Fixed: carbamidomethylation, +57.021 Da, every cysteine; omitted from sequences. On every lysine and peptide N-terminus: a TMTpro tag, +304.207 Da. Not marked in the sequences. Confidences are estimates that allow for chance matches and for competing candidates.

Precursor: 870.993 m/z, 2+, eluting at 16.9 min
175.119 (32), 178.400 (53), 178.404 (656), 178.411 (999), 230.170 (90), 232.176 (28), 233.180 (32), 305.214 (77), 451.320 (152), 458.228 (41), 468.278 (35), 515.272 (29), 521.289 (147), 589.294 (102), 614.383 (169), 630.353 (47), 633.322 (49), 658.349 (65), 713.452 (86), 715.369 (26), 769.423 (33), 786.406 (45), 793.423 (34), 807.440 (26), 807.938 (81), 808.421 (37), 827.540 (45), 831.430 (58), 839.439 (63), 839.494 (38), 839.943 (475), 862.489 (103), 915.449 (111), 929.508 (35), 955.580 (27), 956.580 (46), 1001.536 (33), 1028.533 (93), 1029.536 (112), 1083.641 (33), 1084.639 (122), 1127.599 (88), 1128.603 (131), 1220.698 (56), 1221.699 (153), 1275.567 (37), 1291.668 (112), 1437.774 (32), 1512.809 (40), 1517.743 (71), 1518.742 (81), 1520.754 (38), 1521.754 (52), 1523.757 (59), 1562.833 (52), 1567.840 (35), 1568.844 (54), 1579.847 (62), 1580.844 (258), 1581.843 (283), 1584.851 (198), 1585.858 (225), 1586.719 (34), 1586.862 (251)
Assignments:
ion	m/z
y1	451.320
y2	614.383
y3	713.452
y5	955.580
y7	1083.641
y8	1220.698
b2	521.289
b3	658.349
b4	715.369
b5	786.406
b6	915.449
b6^2	458.228
b7	1028.533
b8	1127.599
a3	630.353
tag ion	305.214
b7 isotope	1029.536
Best hit: TDHGAEIVYK [0.99]
Monoisotopic mass: 1739.9703 Da
Intensity explained: 20%
Backbone bonds with an ion: 8 of 9
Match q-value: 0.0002
Taxon: Homo sapiens
Precursor neutral mass: 1739.971 Da
Residues whose order the peaks leave open: T1-D2

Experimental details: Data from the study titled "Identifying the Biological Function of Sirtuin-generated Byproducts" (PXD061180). Sample origin: Homo sapiens. The proteins had been digested by trypsin. Fragmentation by HCD; spectra measured on Orbitrap Fusion Lumos.